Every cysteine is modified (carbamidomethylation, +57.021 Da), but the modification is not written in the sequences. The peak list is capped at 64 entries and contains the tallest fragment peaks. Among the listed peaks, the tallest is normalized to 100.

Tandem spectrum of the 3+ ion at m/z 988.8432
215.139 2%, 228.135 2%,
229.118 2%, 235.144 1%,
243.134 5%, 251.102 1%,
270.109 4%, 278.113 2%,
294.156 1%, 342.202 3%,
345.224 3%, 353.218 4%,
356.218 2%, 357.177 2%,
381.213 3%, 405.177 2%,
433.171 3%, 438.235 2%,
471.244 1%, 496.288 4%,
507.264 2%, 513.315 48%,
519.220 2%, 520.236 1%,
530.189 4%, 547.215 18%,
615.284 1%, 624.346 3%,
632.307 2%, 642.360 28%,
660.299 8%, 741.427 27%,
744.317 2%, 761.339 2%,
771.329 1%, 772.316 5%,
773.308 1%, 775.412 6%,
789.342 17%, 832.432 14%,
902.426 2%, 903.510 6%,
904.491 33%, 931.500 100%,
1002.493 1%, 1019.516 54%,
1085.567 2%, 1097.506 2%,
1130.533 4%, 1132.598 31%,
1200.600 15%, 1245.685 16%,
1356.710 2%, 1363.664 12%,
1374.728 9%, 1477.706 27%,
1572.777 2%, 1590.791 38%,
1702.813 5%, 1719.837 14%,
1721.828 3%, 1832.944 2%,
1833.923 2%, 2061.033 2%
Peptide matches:
1. [Gln->pyro-Glu]-QLGVGSIHGVPGDYNLELLDYVEPAGLR | 0.99
Modifications: cyclisation to pyroglutamate on the N-terminus
Molecular formula: C134H206N34O42
Calculated monoisotopic mass: 2963.5029 Da
Share of listed intensity explained: 90%
Bond coverage: 18 of 27
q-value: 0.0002
Measured neutral mass: 2963.508 Da
Order not shown by the fragments: Q1-V4, S6-H8, P11-G12, P24-A25, G26-R28
Peak labels:
345.224 → y3
513.315 → y5
642.360 → y6
741.427 → y7
904.491 → y8
1019.516 → y9
1132.598 → y10
1245.685 → y11
1374.728 → y12
381.213 → b4
438.235 → b5
775.412 → b8
832.432 → b9
931.500 → b10
1085.567 → b12
1200.600 → b13
1363.664 → b14
1477.706 → b15
1590.791 → b16
1719.837 → b17
2061.033 → b20
496.288 → y5-NH3
624.346 → y6-H2O
1002.493 → y9-NH3
1356.710 → y12-H2O
1572.777 → b16-H2O
1702.813 → b17-NH3
353.218 → a4
903.510 → a10
215.139 → LE-CO internal
228.135 → NL internal
229.118 → LD internal
243.134 → LE internal
270.109 → PGD internal
278.113 → YN internal
294.156 → HGV internal
342.202 → LLD internal
356.218 → LEL internal
357.177 → NLE internal
433.171 → PGDY internal
471.244 → ELLD internal
547.215 → PGDYN internal
660.299 → PGDYNL internal

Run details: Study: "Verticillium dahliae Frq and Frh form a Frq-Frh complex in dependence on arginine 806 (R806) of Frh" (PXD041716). Organism of origin: Verticillium dahliae JR2. Recorded for this sample: strain: JR2; material: mycelium; medium: simulated xylem medium; time: 2 days; extract: GFP pull-down eluate. Digestion enzyme: trypsin. Acquisition instrument: Q Exactive HF. Fragments with a clear isotope pattern were recalculated as singly charged ions.